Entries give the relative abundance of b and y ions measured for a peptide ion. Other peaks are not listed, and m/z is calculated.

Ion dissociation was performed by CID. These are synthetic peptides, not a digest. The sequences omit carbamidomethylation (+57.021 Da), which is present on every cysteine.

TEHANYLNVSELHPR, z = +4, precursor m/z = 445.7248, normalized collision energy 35
137.082: 1 (y_3+++)
175.119: 15 (y_1+)
205.119: 5 (y_3++)
217.791: 4 (y_5+++)
220.100: 1 (b_4++)
231.098: 3 (b_2+)
272.172: 32 (y_2+)
277.122: 8 (b_5++)
279.824: 2 (y_7+++)
317.838: 48 (y_8+++)
326.182: 6 (y_5++)
355.533: 43 (y_9+++)
358.654: 51 (b_6++)
369.698: 167 (y_6++)
409.231: 23 (y_3+)
409.888: 48 (y_10+++)
415.196: 215 (b_7++)
419.233: 162 (y_7++)
471.581: 5 (y_12+++)
472.217: 51 (b_8++)
476.254: 999 (y_8++)
503.576: 11 (b_13+++)
517.267: 34 (y_13+++)
521.751: 28 (b_9++)
522.315: 27 (y_4+)
532.796: 121 (y_9++)
535.927: 3 (b_14+++)
553.237: 22 (b_5+)
560.281: 21 (y_14+++)
565.267: 8 (b_10++)
629.789: 67 (b_11++)
651.357: 3 (y_5+)
686.331: 1 (b_12++)
706.868: 3 (y_12++)
716.300: 113 (b_6+)
738.389: 44 (y_6+)
775.397: 3 (y_13++)
803.386: 1 (b_14++)
829.384: 12 (b_7+)
837.458: 1 (y_7+)
943.427: 7 (b_8+)
951.501: 1 (y_8+)

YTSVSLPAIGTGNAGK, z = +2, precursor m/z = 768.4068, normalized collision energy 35
265.118: 16 (b_2+)
275.171: 5 (y_3+)
352.150: 6 (b_3+)
359.198: 3 (y_8++)
389.214: 10 (y_4+)
443.243: 9 (y_10++)
446.236: 22 (y_5+)
451.219: 16 (b_4+)
538.251: 20 (b_5+)
543.301: 5 (y_12++)
547.283: 28 (y_6+)
592.835: 6 (y_13++)
604.305: 198 (y_7+)
636.351: 55 (y_14++)
651.335: 133 (b_6+)
686.875: 4 (y_15++)
717.389: 59 (y_8+)
748.388: 10 (b_7+)
788.426: 17 (y_9+)
819.425: 16 (b_8+)
885.479: 999 (y_10+)
932.509: 21 (b_9+)
989.530: 8 (b_10+)
998.563: 110 (y_11+)
1085.595: 231 (y_12+)
1090.578: 5 (b_11+)
1147.599: 3 (b_12+)
1184.663: 20 (y_13+)
1261.642: 9 (b_13+)
1271.695: 32 (y_14+)
1332.679: 15 (b_14+)
1372.743: 2 (y_15+)
1389.701: 6 (b_15+)

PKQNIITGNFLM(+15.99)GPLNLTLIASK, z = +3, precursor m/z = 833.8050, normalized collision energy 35
266.179: 19 (y_5++)
305.182: 244 (y_3+)
347.716: 25 (b_6++)
354.214: 35 (b_3+)
373.245: 94 (y_7++)
398.240: 28 (b_7++)
418.266: 87 (y_4+)
430.266: 22 (y_8++)
468.257: 52 (b_4+)
483.772: 83 (b_9++)
531.350: 155 (y_5+)
535.334: 385 (y_10++)
557.306: 165 (b_10++)
581.341: 505 (b_5+)
613.848: 134 (b_11++)
632.398: 490 (y_6+)
637.363: 481 (y_12++)
687.366: 636 (b_12++)
694.425: 579 (b_6+)
715.877: 345 (b_13++)
745.482: 600 (y_7+)
764.403: 141 (b_14++)
767.439: 705 (y_14++)
820.945: 244 (b_15++)
824.461: 208 (y_15++)
852.494: 156 (b_8+)
859.525: 309 (y_8+)
903.495: 423 (y_17++)
934.509: 110 (b_17++)
960.037: 140 (y_18++)
966.537: 234 (b_9+)
972.609: 168 (y_9+)
1016.579: 236 (y_19++)
1041.574: 125 (b_19++)
1069.662: 381 (y_10+)
1073.601: 149 (y_20++)
1098.116: 266 (b_20++)
1113.605: 267 (b_10+)
1126.683: 999 (y_11+)
1133.635: 180 (b_21++)
1137.630: 247 (y_21++)
1226.689: 349 (b_11+)
1273.718: 520 (y_12+)
1373.725: 144 (b_12+)
1386.802: 149 (y_13+)
1430.746: 37 (b_13+)
1533.871: 33 (y_14+)
1647.914: 10 (y_15+)

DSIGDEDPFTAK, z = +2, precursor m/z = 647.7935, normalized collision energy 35
203.066: 16 (b_2+)
218.150: 41 (y_2+)
316.150: 70 (b_3+)
319.198: 47 (y_3+)
339.676: 4 (y_6++)
373.172: 71 (b_4+)
404.198: 2 (y_7++)
461.711: 4 (y_8++)
466.266: 20 (y_4+)
488.199: 80 (b_5+)
546.764: 902 (y_10++)
563.319: 276 (y_5+)
590.280: 17 (y_11++)
617.241: 99 (b_6+)
678.346: 225 (y_6+)
732.268: 159 (b_7+)
807.388: 231 (y_7+)
829.321: 8 (b_8+)
922.415: 258 (y_8+)
976.389: 49 (b_9+)
979.437: 999 (y_9+)
1077.437: 71 (b_10+)
1092.521: 43 (y_10+)
1148.474: 140 (b_11+)

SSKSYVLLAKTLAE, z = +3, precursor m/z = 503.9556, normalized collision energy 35
148.060: 68 (y_1+)
152.087: 1 (b_3++)
175.071: 6 (b_2+)
219.098: 157 (y_2+)
277.134: 10 (b_5++)
281.166: 9 (y_5++)
303.166: 116 (b_3+)
316.684: 36 (y_6++)
326.669: 41 (b_6++)
332.182: 27 (y_3+)
373.226: 429 (y_7++)
383.211: 263 (b_7++)
390.198: 21 (b_4+)
429.768: 222 (y_8++)
433.229: 106 (y_4+)
439.753: 498 (b_8++)
475.271: 235 (b_9++)
479.303: 32 (y_9++)
539.319: 55 (b_10++)
553.262: 25 (b_5+)
561.324: 306 (y_5+)
589.843: 123 (b_11++)
604.350: 21 (y_11++)
632.361: 915 (y_6+)
646.385: 675 (b_12++)
652.330: 299 (b_6+)
668.398: 21 (y_12++)
681.903: 999 (b_13++)
745.445: 375 (y_7+)
765.414: 385 (b_7+)
858.529: 29 (y_8+)
878.498: 49 (b_8+)
949.535: 35 (b_9+)
957.598: 1 (y_9+)
1077.630: 1 (b_10+)

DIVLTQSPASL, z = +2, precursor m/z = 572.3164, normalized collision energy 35
219.134: 63 (y_2+)
229.118: 97 (b_2+)
290.171: 4 (y_3+)
328.187: 345 (b_3+)
387.224: 228 (y_4+)
441.271: 553 (b_4+)
474.256: 999 (y_5+)
542.318: 289 (b_5+)
602.314: 235 (y_6+)
670.377: 705 (b_6+)
703.362: 665 (y_7+)
757.409: 221 (b_7+)
816.446: 265 (y_8+)
854.462: 6 (b_8+)
915.515: 70 (y_9+)
925.499: 111 (b_9+)
1012.531: 138 (b_10+)